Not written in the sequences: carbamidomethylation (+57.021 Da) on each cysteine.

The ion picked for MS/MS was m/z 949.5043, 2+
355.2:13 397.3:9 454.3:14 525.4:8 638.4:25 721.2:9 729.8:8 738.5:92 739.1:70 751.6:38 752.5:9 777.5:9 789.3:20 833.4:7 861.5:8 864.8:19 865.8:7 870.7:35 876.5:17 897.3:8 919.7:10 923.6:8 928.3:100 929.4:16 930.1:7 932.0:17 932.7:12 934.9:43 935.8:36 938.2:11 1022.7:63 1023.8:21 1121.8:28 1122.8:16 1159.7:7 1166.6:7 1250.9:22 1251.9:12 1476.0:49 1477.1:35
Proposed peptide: (carb)-DYTPQEVSAIILQHLK
Match confidence: 80%
Also possible: none
Peaks accounted for:
| m/z | ion |
|---|---|
| 397.3 | y_3 |
| 525.4 | y_4 |
| 638.4 | y_5 |
| 751.6 | y_6 |
| 864.8 | y_7 |
| 1022.7 | y_9 |
| 1121.8 | y_10 |
| 1250.9 | y_11 |
| 1476.0 | y_13 |
| 738.5 | y_13(2+) |
| 789.3 | y_14(2+) |
| 870.7 | y_15(2+) |
| 777.5 | b_6 |
| 876.5 | b_7 |
| 729.8 | y_13-H2O(2+) |
| 752.5 | y_6 isotope |
| 865.8 | y_7 isotope |
| 1023.8 | y_9 isotope |
| 1122.8 | y_10 isotope |
| 1251.9 | y_11 isotope |
| 1477.1 | y_13 isotope |

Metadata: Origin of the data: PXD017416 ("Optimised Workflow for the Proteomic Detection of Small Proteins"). The sample is from Bacillus subtilis subsp. subtilis str. 168. Recorded for this sample: strain: 168 trp+; material: cells; extract: Lys-C digest; method: LTQ Orbitrap Elite, CID. Precursor fragmentation: CID. MS2 resolution: low (0.5 m/z tolerance).